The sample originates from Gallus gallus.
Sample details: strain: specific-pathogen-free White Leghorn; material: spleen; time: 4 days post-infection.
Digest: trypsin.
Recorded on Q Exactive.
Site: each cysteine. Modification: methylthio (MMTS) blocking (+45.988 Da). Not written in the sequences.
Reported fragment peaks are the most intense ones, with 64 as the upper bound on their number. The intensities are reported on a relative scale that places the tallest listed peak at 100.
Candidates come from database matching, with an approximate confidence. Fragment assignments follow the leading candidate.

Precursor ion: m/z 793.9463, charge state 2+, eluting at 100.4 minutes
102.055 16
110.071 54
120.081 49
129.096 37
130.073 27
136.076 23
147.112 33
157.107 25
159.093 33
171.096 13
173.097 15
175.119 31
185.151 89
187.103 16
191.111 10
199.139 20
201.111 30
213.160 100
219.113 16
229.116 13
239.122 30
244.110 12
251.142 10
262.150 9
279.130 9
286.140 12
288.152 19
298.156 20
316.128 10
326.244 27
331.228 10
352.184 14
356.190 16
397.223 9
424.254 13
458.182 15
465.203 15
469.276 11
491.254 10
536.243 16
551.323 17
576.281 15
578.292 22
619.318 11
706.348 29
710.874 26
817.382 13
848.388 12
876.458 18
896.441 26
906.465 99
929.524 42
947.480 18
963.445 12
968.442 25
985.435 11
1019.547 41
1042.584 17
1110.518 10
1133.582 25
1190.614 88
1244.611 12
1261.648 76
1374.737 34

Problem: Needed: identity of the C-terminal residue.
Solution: R = arginine.

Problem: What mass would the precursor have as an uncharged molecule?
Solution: Using (m/z − 1.00728) × 2, the mass is 1585.878 Da.

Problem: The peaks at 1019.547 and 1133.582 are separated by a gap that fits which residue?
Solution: The spacing comes out at 114.035. That corresponds to asparagine (N), residue mass 114.043.

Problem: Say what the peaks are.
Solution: 175.119: y1, 262.150: y2, 491.254: y4, 578.292: y5, 706.348: y6, 906.465: y8, 1019.547: y9, 1133.582: y10, 1190.614: y11, 1261.648: y12, 1374.737: y13, 213.160: b2, 326.244: b3, 157.107: y1-H2O, 551.323: b6-NH3, 356.190: internal LAGN

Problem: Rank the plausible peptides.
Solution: VLLAGNLLSQSTQSR (0.99)

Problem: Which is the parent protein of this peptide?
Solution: DNA polymerase delta subunit 2 (POLD2, A0A8V0Z2P7), residues 300 to 314.

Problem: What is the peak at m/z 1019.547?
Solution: The identity of the m/z 1019.547 peak is y9: the last 9 residues (LLSQSTQSR), charge 1+.